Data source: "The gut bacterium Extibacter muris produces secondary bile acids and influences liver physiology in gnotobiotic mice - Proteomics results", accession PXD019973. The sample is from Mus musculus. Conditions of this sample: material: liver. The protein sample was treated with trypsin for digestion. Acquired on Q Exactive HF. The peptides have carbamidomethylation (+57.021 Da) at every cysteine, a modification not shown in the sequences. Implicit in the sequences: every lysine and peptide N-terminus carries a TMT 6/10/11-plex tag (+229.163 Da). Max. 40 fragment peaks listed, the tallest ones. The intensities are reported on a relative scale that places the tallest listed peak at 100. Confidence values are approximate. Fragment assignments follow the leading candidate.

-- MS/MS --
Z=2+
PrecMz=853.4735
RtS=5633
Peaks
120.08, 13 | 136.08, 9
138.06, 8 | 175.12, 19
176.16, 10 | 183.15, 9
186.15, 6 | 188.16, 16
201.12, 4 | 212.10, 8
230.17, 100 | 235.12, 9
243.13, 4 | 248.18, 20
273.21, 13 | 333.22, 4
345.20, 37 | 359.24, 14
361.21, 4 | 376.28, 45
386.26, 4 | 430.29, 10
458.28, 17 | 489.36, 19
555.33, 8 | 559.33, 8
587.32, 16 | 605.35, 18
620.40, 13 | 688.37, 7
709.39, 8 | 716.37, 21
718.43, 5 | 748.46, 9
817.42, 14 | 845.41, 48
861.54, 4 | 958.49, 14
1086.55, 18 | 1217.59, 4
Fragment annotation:
376.28,y(1) +K
489.36,y(2) +L
620.40,y(3) +M
748.46,y(4) +Q
861.54,y(5) +I
345.20,b(1) +D
458.28,b(2) +L
587.32,b(3) +E
716.37,b(4) +E
845.41,b(5) +E
958.49,b(6) +I
1086.55,b(7) +Q
1217.59,b(8) +M
430.29,a(2)
559.33,a(3)
688.37,a(4)
817.42,a(5)
243.13,int. LE
230.17,whole tag
Candidate: DLEEEIQMLK (0.99)
Bonds covered: 9 of 9
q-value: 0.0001
Observed mass: 1704.932 Da